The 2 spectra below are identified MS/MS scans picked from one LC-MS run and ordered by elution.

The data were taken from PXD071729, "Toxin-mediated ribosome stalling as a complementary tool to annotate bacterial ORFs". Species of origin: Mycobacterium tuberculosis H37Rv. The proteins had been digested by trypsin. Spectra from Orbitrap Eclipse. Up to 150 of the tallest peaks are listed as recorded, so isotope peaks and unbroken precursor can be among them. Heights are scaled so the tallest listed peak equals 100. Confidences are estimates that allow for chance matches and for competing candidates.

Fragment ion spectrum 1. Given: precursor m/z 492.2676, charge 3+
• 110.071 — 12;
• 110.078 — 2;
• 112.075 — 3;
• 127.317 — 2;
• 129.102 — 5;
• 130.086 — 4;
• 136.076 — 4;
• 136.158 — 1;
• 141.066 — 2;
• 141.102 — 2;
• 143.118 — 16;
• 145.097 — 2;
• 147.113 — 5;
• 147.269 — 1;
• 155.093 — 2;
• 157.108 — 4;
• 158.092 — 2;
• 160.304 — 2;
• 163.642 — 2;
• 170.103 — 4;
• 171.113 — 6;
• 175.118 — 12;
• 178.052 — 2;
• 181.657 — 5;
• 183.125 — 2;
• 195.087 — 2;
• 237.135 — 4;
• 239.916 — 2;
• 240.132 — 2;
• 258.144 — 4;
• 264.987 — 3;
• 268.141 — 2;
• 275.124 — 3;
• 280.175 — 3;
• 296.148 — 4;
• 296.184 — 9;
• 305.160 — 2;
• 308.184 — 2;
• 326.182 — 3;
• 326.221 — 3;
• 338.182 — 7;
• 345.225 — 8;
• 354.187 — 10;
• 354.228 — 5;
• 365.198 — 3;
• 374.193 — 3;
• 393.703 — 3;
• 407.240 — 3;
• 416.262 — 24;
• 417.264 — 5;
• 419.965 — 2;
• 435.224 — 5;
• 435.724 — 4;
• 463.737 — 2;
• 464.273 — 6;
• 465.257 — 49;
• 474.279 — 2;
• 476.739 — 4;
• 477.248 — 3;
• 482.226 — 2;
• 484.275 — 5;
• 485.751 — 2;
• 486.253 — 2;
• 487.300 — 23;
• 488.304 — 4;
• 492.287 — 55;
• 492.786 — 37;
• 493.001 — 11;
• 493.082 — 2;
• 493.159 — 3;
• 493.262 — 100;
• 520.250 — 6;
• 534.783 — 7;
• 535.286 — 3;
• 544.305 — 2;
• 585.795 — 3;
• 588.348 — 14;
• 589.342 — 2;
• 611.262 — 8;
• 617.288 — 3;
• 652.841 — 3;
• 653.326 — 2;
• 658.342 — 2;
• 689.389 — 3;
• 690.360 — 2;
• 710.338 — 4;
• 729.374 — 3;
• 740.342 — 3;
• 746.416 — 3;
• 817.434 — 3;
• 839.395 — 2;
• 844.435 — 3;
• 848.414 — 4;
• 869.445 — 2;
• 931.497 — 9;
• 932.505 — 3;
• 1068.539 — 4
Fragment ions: 175.118 is y1 +R, 345.225 is y3 +GL, 416.262 is y4 +A, 487.300 is y5 +A, 588.348 is y6 +T, 689.389 is y7 +T, 746.416 is y8 +G, 931.497 is y11 +GGA, 1068.539 is y12 +H, 534.783 is y12^2+, 652.841 is y14^2+ +VH, 171.113 is b2 +AV, 407.240 is b4 +VH, 544.305 is b5 +H, 658.342 is b7 +GG, 729.374 is b8 +A, 365.198 is b8^2+, 393.703 is b9^2+ +G, 157.108 is y1-H2O, 158.092 is y1-NH3, 869.445 is b10-H2O, 435.224 is b10-H2O^2+, 485.751 is b11-H2O^2+, 143.118 is a2, 195.087 is int. HG, 237.135 is int. VH, 275.124 is int. HH, 374.193 is int. VHH, 110.071 is Imm-H, 417.264 is y4 isotope, 435.724 is b10-H2O^2+ isotope, 486.253 is b11-H2O^2+ isotope, 488.304 is y5 isotope, 535.286 is y12^2+ isotope, 932.505 is y11 isotope
Top hit: AVVHHGGAGTTAAGLR
Conf.: 0.99
Precursor mass error: +0.6 ppm | Bond coverage: 11 of 15 | Measured neutral mass: 1473.781 Da

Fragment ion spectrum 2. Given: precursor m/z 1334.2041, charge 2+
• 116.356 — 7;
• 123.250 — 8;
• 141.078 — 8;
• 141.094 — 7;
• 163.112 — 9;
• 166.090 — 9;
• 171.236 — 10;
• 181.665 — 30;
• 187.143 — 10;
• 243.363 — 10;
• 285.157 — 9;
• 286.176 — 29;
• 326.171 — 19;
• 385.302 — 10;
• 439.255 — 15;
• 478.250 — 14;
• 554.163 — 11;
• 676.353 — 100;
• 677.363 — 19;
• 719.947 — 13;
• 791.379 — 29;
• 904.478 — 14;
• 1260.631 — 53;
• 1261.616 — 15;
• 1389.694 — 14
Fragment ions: 478.250 is y4, 676.353 is y6 +PT, 791.379 is y7 +D, 1260.631 is y12, 1389.694 is y13 +E, 286.176 is b3 +TLA, 187.143 is a2, 285.157 is int. AVN, 326.171 is int. PEV, 439.255 is int. PEVL, 677.363 is y6 isotope
Top hit: TLAVNPEVLLLDEPTSALDPTTTEK
Conf.: 0.90
Precursor mass error: +1.3 ppm | Bond coverage: 6 of 24 | Measured neutral mass: 2666.394 Da